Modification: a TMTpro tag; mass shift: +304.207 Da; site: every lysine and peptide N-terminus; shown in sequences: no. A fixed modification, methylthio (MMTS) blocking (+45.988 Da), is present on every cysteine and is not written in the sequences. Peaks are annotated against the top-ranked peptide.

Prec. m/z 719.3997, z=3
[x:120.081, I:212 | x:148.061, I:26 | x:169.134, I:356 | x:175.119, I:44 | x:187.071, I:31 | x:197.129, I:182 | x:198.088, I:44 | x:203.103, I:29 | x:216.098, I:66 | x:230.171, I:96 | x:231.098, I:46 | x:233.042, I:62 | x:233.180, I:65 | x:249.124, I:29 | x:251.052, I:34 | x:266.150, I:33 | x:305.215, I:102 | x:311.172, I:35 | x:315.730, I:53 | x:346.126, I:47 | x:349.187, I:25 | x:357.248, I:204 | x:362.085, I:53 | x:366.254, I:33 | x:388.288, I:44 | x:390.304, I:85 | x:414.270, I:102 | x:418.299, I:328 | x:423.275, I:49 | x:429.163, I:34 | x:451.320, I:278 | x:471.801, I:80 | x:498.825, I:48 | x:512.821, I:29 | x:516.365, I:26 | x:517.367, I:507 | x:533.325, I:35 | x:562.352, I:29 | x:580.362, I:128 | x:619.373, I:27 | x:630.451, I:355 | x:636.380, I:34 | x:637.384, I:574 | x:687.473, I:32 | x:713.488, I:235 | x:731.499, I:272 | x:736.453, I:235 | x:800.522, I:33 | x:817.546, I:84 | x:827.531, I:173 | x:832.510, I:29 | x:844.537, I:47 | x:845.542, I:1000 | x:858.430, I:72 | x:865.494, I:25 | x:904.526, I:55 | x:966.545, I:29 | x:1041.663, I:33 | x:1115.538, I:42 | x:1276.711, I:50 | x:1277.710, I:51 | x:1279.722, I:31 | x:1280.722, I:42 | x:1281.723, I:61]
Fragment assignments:
451.32	y(1) +K
580.36	y(2) +E
637.38	y(3) +G
736.45	y(4) +V
865.49	y(5) +E
966.55	y(6) +T
1115.54	y(7) +C
418.30	b(1) +I
517.37	b(2) +V
630.45	b(3) +L
731.50	b(4) +T
845.54	b(5) +N
1041.66	b(7) +PV
562.35	y(2)-H2O
619.37	y(3)-H2O
713.49	b(4)-H2O
827.53	b(5)-H2O
390.30	a(1)
817.55	a(5)
169.13	int. PV-CO
187.07	int. GE
197.13	int. PV
198.09	int. TN-H2O
203.10	int. TE-CO
216.10	int. TN
231.10	int. TE
233.04	int. CT-H2O
251.05	int. CT
311.17	int. NPV
346.13	int. PVC
305.22	intact tag
Best candidate: IVLTNPVCTEVGEK 99%
Modified residues: only the fixed ones
Molecular formula: C82[13C]14H164N18[15N]4O28S2
Monoisotopic mass: 2155.1878 Da
Error: -4.9 ppm
Explained intensity: 75%

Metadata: Material from Homo sapiens was analysed. Sample details: strain: LNCaP; material: nuclear lysate. The protease used was trypsin. Spectra were acquired by HCD fragmentation; the instrument was Orbitrap Exploris 480.